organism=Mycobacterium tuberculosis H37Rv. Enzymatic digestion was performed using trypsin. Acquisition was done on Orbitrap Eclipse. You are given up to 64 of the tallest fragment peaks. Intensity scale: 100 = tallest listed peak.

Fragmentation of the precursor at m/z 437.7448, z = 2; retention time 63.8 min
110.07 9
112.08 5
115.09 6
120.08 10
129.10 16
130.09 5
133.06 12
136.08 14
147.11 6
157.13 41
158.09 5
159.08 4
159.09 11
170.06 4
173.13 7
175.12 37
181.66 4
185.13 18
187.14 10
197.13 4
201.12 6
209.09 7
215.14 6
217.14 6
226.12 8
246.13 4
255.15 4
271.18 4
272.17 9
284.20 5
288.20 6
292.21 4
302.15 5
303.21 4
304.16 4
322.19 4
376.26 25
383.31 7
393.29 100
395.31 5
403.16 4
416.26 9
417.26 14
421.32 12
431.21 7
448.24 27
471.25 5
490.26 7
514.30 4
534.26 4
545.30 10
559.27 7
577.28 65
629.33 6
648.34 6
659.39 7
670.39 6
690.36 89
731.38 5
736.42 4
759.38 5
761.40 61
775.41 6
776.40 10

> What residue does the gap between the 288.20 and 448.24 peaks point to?
The residue matching the gap of 160.04 is cysteine (C) with carbamidomethylation, residue mass 160.03.

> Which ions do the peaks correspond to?
175.12 = y1; 288.20 = y2; 448.24 = y3; 577.28 = y4; 690.36 = y5; 761.40 = y6; 185.13 = b2; 158.09 = y1-NH3; 271.18 = y2-NH3; 431.21 = y3-NH3; 559.27 = y4-H2O; 157.13 = a2; 403.16 = int. IEC(cam)

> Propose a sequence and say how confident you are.
LAIEC(cam)LR
P(correct): 99%

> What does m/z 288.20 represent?
The m/z 288.20 peak is y2, meaning the last 2 residues (LR), charge 1+.

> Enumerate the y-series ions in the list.
y1, y2, y3, y4, y5 and y6.

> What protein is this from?
Flavin-dependent thymidylate synthase (thyX, P9WG57), residues 211 to 217.

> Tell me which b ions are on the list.
b2.